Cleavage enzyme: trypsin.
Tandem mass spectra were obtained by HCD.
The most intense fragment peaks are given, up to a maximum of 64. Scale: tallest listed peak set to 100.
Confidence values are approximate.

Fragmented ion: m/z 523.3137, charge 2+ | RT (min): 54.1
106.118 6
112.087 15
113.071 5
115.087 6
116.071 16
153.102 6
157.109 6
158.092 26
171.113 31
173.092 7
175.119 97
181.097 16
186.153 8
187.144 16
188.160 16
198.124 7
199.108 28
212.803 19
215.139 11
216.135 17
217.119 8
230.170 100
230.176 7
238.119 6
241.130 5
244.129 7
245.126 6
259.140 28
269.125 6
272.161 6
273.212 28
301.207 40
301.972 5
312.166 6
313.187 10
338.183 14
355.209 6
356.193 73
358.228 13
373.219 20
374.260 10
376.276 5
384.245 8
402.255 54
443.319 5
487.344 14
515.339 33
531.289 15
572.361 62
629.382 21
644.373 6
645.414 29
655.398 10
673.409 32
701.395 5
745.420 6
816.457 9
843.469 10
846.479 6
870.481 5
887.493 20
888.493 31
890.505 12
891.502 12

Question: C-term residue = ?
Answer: Residue: arginine (R).

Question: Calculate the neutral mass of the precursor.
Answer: Evaluating 2 × (m/z − 1.00728) gives 1044.613 Da.

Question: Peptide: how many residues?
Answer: 8 residues long.

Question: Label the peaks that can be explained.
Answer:
m/z 175.119: y1 +R
m/z 373.219: y3 +PT
m/z 531.289: y5 +GT
m/z 644.373: y6 +I
m/z 745.420: y7 +T
m/z 301.207: b1 +[TMT6plex]-A
m/z 402.255: b2 +T
m/z 515.339: b3 +I
m/z 572.361: b4 +G
m/z 673.409: b5 +T
m/z 157.109: y1-H2O
m/z 158.092: y1-NH3
m/z 259.140: y2-NH3
m/z 355.209: y3-H2O
m/z 356.193: y3-NH3
m/z 384.245: b2-H2O
m/z 655.398: b5-H2O
m/z 273.212: a1
m/z 374.260: a2
m/z 487.344: a3
m/z 645.414: a5
m/z 171.113: internal IG
m/z 181.097: internal TP-H2O
m/z 187.144: internal TI-CO
m/z 199.108: internal TP
m/z 215.139: internal TI
m/z 272.161: internal TIG
m/z 112.087: imm. R-NH3
m/z 230.170: cleaved tag

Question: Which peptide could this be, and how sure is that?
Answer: [TMT6plex]-ATIGTPTR
How sure: 0.99